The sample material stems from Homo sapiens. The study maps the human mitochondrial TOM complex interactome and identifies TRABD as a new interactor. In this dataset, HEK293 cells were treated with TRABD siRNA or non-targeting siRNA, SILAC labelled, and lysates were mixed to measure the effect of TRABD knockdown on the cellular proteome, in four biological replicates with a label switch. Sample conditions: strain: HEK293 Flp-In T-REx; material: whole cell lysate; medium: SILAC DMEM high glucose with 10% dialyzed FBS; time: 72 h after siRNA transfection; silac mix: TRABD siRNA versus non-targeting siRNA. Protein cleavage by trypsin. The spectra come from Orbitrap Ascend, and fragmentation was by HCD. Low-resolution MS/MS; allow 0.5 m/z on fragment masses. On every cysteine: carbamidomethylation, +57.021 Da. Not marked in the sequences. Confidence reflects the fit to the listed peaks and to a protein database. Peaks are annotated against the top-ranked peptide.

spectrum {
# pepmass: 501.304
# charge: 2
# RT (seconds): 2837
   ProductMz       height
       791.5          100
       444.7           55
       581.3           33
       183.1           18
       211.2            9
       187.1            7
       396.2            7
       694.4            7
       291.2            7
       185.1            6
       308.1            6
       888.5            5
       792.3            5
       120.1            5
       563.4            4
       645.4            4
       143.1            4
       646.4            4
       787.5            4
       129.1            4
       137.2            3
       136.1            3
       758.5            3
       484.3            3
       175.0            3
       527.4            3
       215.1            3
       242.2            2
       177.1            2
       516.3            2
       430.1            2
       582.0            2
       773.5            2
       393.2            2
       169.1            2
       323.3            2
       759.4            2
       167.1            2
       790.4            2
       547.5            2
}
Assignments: 185.1: y1; 484.3: y4; 581.3: y5; 694.4: y6; 791.5: y7; 888.5: y8; 444.7: y8++; 211.2: b2; 308.1: b3; 167.1: y1-H2O; 563.4: y5-H2O; 773.5: y7-H2O; 183.1: a2; 792.3: y7 13C
Proposed peptide: LPPLPAVER[+10.0083]
Confidence: secure
Modifications: a heavy SILAC label on R9 | Elemental formula: C40[13C]6H78N8[15N]4O12 | Calculated monoisotopic mass: 1000.5945 Da | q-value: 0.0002 | Taxon: Homo sapiens | Precursor neutral mass: 1000.593 Da